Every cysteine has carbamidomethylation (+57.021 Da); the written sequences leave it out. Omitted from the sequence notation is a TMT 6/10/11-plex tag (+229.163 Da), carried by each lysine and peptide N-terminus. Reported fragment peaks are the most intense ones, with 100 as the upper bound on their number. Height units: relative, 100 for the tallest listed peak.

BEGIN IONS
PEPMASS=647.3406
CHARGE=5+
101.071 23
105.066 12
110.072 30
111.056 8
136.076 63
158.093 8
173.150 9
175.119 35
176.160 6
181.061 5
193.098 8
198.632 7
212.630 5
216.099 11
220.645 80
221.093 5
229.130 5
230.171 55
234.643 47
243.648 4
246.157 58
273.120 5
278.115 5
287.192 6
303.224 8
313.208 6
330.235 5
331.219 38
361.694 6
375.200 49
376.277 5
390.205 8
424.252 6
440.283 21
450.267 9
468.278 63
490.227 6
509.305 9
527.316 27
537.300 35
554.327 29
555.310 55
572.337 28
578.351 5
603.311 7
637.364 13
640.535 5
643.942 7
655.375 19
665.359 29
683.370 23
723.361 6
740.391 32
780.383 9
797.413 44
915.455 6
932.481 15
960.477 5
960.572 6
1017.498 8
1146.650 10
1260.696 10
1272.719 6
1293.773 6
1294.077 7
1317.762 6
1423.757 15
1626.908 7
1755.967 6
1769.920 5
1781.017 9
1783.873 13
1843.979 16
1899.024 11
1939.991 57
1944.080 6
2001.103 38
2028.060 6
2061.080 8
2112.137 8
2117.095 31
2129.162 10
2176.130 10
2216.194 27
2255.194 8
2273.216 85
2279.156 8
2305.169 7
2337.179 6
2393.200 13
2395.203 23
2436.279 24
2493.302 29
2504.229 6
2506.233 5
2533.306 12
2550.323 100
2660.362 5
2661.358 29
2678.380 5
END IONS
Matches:
1. THSQGGYGSQGYKYNWKLDEAR	99%
PTMs: only the fixed ones
Elemental formula: C136[13C]12H221N36[15N]3O42
Share of listed intensity explained: 72%
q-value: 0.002
Source protein: Phenylalanine--tRNA ligase alpha subunit (FARSA, Q9Y285)
Position in protein: 299-320
Measured neutral mass: 3231.667 Da
Fragment assignments: 101.071 (Q immonium), 110.072 (H immonium), 136.076 (Y immonium), 158.093 (y1-17), 175.119 (y1), 193.098 (int(GY-28)), 216.099 (int(SQ)), 221.093 (int(GY)), 229.130 (y2-17), 230.171 (whole tag), 234.643 (b2^2), 246.157 (y2), 273.120 (int(SQG)), 278.115 (int(YN)), 303.224 (a1), 331.219 (b1), 361.694 (b5-18^2), 375.200 (y3), 390.205 (b6-18^2), 440.283 (a2), 450.267 (b2-18), 468.278 (b2), 490.227 (y4), 527.316 (a3), 537.300 (b3-18), 555.310 (b3), 578.351 (int(GYK)), 603.311 (y5), 643.942 (precursor-17^5), 655.375 (a4), 665.359 (b4-18), 683.370 (b4), 723.361 (b5-17), 740.391 (b5), 780.383 (b6-17), 797.413 (b6), 932.481 (a7), 960.477 (b7), 960.572 (y6), 1017.498 (b8), 1146.650 (y7), 1260.696 (y8), 1423.757 (y9), 1781.017 (y10), 1944.080 (y11), 2001.103 (y12), 2112.137 (y13-17), 2129.162 (y13), 2216.194 (y14), 2255.194 (y15-18), 2273.216 (y15), 2436.279 (y16), 2493.302 (y17), 2533.306 (y18-17), 2550.323 (y18), 2660.362 (y19-18), 2661.358 (y19-17), 2678.380 (y19)

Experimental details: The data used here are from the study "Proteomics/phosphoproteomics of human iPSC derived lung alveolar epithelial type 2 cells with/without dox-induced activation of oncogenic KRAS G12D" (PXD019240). The sample material stems from Homo sapiens. Sample conditions: strain: iPSC line with NKX2-1 GFP and SFTPC tdTomato reporters; material: iPSC-derived alveolar epithelial type 2 cells; genotype: doxycycline-inducible KRAS G12D in AAVS1; extract: whole proteome; tmt mix: doxycycline vs vehicle. The enzyme used for digestion was trypsin. MS/MS acquired on Q Exactive HF-X. Note that fragments of known charge are reported as if singly charged.